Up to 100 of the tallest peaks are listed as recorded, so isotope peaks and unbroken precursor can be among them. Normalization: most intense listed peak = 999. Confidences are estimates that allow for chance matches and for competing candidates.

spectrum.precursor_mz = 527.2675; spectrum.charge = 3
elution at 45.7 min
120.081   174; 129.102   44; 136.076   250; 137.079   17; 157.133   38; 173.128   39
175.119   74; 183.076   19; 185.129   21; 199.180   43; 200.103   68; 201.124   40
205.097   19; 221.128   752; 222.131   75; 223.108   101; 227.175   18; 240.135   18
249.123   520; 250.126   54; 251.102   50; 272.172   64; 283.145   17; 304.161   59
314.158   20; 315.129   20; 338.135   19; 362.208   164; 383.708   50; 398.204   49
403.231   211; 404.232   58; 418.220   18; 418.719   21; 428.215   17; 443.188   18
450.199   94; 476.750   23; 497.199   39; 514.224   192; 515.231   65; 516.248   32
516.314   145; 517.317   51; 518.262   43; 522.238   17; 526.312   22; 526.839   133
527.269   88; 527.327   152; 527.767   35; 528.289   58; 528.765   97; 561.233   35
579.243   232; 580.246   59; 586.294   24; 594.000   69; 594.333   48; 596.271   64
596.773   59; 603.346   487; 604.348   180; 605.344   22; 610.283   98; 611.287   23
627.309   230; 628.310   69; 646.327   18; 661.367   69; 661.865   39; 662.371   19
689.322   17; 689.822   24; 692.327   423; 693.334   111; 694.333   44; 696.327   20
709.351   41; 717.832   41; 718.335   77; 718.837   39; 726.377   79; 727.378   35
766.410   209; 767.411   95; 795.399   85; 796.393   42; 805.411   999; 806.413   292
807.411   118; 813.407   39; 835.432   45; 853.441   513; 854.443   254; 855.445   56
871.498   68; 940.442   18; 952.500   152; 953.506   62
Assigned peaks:
ion	m/z
imm Y	136.076
imm Y isotope	137.079
y1	175.119
b2-NH3	183.076
b2	200.103
y2	304.161
int(ENA)	315.129
int(SYS)	338.135
y6^2+	383.708
y3	403.231
y3 isotope	404.232
y7-H2O^2+	418.220
y7-H2O^2+ isotope	418.719
int(ENAL)	428.215
b4	443.188
b5-NH3	497.199
b5	514.224
b5 isotope	515.231
y4	516.314
y4 isotope	517.317
y5	603.346
y5 isotope	604.348
b6-NH3	610.283
b6-NH3 isotope	611.287
b6	627.309
b6 isotope	628.310
b7-NH3	709.351
b7	726.377
b7 isotope	727.378
y6	766.410
y6 isotope	767.411
b8-H2O	795.399
b8	813.407
y7-H2O	835.432
y7	853.441
y7 isotope	854.443
y7 2nd isotope	855.445
y8	952.500
y8 isotope	953.506
First choice: AQENALVSYSLVER as its M+1 isotope (90%)
Modifications: none
Calculated mass: 1577.8049 Da
Bonds covered: 11 of 13
Residues the ladder does not order: A1-Q2, E3-N4

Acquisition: The origin of the sample is Homo sapiens. The peptide ions were fragmented by HCD.